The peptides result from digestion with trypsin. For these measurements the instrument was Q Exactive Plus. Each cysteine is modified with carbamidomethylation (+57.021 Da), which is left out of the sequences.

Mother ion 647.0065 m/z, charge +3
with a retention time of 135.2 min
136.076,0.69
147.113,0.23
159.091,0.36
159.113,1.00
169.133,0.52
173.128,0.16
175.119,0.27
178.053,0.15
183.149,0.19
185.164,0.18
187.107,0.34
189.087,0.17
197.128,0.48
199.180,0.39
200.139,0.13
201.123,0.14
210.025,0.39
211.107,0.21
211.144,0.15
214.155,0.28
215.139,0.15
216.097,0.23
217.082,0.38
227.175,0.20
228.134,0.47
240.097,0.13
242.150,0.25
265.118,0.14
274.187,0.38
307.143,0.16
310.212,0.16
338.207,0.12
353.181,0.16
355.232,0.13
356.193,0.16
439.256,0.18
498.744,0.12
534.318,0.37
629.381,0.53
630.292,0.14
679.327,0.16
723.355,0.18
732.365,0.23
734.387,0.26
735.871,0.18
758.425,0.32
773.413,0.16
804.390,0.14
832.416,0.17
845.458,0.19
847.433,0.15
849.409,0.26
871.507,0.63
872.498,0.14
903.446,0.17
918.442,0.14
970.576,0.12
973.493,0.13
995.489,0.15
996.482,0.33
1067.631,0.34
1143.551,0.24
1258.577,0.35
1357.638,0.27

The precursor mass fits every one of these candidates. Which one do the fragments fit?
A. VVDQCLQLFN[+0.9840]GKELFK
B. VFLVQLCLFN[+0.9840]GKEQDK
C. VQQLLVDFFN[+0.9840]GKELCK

Answer: C
Ion types: b and y; matched: 1 for A, 1 for B and 13 for C.

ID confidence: 99%
Identified fragments: 147.11 [y1] | 307.14 [y2] | 734.39 [y6] | 849.41 [y7] | 996.48 [y8] | 498.74 [y8^2] | 1143.55 [y9] | 1258.58 [y10] | 1357.64 [y11] | 679.33 [y11^2] | 735.87 [y12^2] | 228.13 [b2] | 356.19 [b3] | 847.43 [y14-H2O^2] | 211.11 [b2-NH3] | 200.14 [a2] | 355.23 [int QLL]